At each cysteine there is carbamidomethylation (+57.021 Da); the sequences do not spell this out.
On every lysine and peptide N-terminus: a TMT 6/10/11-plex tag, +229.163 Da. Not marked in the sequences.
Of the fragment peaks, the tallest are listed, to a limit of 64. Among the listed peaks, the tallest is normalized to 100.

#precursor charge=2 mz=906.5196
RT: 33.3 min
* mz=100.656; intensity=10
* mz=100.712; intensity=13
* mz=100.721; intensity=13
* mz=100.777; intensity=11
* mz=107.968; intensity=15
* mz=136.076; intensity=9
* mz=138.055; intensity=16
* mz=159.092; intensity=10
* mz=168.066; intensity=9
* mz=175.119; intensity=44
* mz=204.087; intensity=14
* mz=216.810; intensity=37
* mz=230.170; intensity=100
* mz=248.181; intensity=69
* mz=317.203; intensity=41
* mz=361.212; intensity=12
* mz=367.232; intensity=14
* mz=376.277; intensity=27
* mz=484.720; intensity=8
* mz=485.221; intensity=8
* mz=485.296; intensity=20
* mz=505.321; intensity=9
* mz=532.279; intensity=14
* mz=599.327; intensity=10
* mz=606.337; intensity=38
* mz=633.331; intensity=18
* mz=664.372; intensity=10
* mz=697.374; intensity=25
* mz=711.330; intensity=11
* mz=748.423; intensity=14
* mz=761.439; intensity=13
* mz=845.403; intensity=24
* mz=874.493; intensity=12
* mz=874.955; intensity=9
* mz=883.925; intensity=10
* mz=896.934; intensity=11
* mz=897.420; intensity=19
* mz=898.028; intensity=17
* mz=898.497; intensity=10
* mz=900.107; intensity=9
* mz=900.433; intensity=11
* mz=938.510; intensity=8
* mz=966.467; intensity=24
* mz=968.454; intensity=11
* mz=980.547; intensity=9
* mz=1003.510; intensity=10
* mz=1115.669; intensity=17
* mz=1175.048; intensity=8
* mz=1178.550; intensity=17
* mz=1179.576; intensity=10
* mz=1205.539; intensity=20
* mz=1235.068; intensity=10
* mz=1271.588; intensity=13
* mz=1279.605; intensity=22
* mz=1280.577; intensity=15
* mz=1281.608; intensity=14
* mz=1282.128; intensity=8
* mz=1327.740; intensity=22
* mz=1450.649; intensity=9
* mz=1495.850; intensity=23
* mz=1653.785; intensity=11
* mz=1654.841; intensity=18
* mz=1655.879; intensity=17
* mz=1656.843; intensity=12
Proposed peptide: SPAPDIQLQQEK (confidence 99%)
Modified residues: only the fixed ones; Elemental formula: C74[13C]8H136N18[15N]2O25; Monoisotopic mass: 1811.0195 Da; Matched intensity: 29%; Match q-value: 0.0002; Organism: Rattus norvegicus; Neutral mass: 1811.025 Da; Order taken from the database: P2-A3, P4-D5, I6-Q7
Fragment annotation: 230.170 cleaved tag, 317.203 b(1), 376.277 y(1), 485.296 b(3), 505.321 y(2), 664.372 y(9)^2, 697.374 b(5), 748.423 y(11)^2, 761.439 y(4), 938.510 b(7), 1115.669 y(7), 1327.740 y(9), 1495.850 y(11)
Apparently also in the isolation window: MGNTPDSASDNLGFR, charge 2, m/z 905.94; its peaks: 175.119 y(1), 532.279 b(3), 606.337 y(5), 845.403 b(6), 966.467 y(9), 1178.550 y(11), 1205.539 b(10)

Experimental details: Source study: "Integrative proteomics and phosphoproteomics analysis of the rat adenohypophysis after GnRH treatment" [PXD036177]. This sample is of Rattus norvegicus origin. The sample: material: adenohypophysis; multiplexed conditions: negative control and GnRH (gonadorelin) treated. The digestion used trypsin. Acquisition: HCD on Q Exactive HF.